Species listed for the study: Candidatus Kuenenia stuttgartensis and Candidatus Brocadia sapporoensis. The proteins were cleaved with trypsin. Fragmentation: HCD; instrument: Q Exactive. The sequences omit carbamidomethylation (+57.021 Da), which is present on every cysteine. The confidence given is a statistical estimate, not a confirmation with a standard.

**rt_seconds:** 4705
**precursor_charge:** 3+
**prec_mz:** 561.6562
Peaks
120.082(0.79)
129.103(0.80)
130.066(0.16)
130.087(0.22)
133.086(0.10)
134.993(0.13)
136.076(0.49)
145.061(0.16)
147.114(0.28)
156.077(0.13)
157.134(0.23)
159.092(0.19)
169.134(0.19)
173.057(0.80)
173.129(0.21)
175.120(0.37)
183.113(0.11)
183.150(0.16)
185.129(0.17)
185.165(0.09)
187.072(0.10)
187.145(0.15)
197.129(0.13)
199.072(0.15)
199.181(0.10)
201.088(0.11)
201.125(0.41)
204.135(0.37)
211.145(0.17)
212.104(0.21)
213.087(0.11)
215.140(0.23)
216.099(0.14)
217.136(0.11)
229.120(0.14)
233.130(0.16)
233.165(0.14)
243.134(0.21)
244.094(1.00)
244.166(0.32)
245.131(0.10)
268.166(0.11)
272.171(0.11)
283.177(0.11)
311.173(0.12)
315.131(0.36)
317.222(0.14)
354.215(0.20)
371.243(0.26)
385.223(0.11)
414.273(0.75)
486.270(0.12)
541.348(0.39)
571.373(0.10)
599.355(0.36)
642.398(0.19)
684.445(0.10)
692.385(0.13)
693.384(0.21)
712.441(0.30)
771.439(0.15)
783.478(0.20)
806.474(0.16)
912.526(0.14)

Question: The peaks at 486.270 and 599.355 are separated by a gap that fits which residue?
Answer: The peaks are 113.085 apart, matching leucine or isoleucine (L/I) with residue mass 113.084.

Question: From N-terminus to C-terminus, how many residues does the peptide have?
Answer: 15 residues.

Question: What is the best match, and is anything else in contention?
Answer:
1) RLDTLLAEETGLPVR - 0.99

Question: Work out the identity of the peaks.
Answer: {"y5": 541.348, "y1": 175.120, "b5": 599.355, "b6": 712.441, "y3": 371.243, "y3-17": 354.215, "b7": 783.478, "y6": 642.398, "y7": 771.439, "b8": 912.526, "b4": 486.270, "b3": 385.223, "a6": 684.445}
Probably mixed in: DGAALMFPLGK, 2+, precursor 560.30. Ions: y1 147.114, b2 173.057, y2 204.135, b3 244.094, b4 315.131, y3 317.222, y4 414.273, y6 692.385